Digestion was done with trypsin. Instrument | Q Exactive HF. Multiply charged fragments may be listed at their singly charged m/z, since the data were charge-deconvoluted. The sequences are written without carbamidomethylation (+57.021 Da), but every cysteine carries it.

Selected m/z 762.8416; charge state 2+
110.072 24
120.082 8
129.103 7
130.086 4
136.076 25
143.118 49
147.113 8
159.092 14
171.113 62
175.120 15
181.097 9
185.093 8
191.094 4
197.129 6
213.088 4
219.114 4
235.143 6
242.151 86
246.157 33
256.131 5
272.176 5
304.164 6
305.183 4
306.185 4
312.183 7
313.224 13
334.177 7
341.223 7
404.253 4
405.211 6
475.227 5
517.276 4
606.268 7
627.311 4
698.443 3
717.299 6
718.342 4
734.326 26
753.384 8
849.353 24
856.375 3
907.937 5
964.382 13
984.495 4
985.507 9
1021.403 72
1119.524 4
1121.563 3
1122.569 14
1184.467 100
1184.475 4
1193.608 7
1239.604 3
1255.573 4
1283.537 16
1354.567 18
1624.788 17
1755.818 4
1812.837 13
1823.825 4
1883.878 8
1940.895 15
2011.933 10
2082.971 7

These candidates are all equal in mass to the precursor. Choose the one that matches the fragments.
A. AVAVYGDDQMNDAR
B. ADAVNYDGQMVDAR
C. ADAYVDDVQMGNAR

A = AVAVYGDDQMNDAR. The b and y ion matches total 14 for A, 2 for B and 3 for C.

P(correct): 99%
What each peak is: y(1) (175.120); y(2) (246.157); y(4) (475.227); y(5) (606.268); y(6) (734.326); y(7) (849.353); y(8) (964.382); y(9) (1021.403); y(10) (1184.467); y(11) (1283.537); y(12) (1354.567); b(2) (171.113); b(3) (242.151); b(4) (341.223); y(6)-NH3 (717.299); a(2) (143.118); a(4) (313.224); AVY internal (334.177); Y immonium (136.076)